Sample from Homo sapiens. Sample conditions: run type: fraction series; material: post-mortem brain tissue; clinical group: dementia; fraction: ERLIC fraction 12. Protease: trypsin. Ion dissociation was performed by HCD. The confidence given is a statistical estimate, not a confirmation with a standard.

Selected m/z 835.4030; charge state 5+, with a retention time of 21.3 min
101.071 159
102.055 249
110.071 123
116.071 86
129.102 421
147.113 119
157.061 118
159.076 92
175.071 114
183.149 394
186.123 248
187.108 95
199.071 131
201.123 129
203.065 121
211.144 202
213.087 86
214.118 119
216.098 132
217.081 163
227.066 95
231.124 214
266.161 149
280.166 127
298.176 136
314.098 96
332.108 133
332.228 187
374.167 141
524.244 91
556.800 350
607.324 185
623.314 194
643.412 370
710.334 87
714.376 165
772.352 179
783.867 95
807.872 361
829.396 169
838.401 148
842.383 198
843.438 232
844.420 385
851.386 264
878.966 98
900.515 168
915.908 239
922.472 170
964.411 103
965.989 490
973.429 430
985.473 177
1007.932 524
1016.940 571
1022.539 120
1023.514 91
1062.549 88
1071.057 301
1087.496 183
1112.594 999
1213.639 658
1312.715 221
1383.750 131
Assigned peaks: {"147.11": "y1", "332.23": "y3", "643.41": "y6", "900.52": "y8", "1112.59": "y10", "556.80": "y10 2+", "1213.64": "y11", "607.32": "y11 2+", "1312.72": "y12", "1383.75": "y13", "843.44": "y16 2+", "878.97": "y17 2+", "922.47": "y18 2+", "965.99": "y19 2+", "1022.54": "y20 2+", "1071.06": "y21 2+", "714.38": "y21 3+", "266.16": "b2", "524.24": "b4", "623.31": "b5", "838.40": "b7", "985.47": "b8", "772.35": "b13 2+", "807.87": "b14 2+", "851.39": "b15 2+", "915.91": "b16 2+", "973.43": "b17 2+", "1016.94": "b18 2+", "129.10": "y1-H2O", "1062.55": "y21-NH3 2+", "842.38": "b15-H2O 2+", "964.41": "b17-H2O 2+", "1007.93": "b18-H2O 2+", "157.06": "int. SS-H2O", "159.08": "int. AS", "175.07": "int. SS", "183.15": "int. PL-CO", "186.12": "int. GK", "187.11": "int. VS", "199.07": "int. SE-H2O", "201.12": "int. LS", "203.07": "int. DS", "211.14": "int. PL", "213.09": "int. PD", "216.10": "int. SQ", "217.08": "int. SE", "280.17": "int. SPL-H2O", "298.18": "int. SPL", "314.10": "int. SED-H2O", "332.11": "int. SED", "374.17": "int. ASSQ", "101.07": "Q immonium", "102.06": "E immonium", "110.07": "H immonium"}
Interpretation: KHEEVSQFKEEGDASEDSPLSSASSQAVTPDEQPTLGKK [99%]
Modifications: none | Elemental formula: C175H278N48O70 | Monoisotopic mass: 4171.9669 Da | Matched intensity: 89% | Bonds covered: 24 of 38 | Order not shown by the fragments: K1-H2, S6-Q7, K9-D13, S24-Q26, P30-D31, E32-Q33, P34-L36, G37-K38